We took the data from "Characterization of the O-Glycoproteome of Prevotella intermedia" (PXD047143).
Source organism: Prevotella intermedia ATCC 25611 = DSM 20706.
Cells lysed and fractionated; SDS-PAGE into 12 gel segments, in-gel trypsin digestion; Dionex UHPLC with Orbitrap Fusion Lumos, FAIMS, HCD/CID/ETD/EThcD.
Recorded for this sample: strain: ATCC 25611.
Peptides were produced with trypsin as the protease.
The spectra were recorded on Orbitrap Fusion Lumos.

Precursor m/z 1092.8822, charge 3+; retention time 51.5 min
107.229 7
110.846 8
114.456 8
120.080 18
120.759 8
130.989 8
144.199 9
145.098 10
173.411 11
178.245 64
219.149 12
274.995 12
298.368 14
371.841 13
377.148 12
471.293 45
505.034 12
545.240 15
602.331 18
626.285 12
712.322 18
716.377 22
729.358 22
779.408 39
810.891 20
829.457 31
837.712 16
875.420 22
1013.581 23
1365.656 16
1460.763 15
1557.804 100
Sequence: VFDKNDGVTM(ox)QIGQAVPGFNEALLNMPVGAK
Chance of being right: 90%
Mods: oxidation on M10 | Precursor error: -2.2 ppm | Bonds covered: 10 of 30 | Precursor neutral mass: 3275.625 Da | Residues whose order the peaks leave open: V1-V8, T9-Q11, I12-A15, G18-E21, A22-L23, P27-K31
Peak assignments: y5 (471.293) | y6 (602.331) | y7 (716.377) | y8 (829.457) | y10 (1013.581) | y14 (1460.763) | y15 (1557.804) | y15++ (779.408) | b8 (875.420) | b11++ (626.285) | b15++ (810.891) | a2 (219.149) | TM(ox)Q internal (377.148) | immonium F (120.080)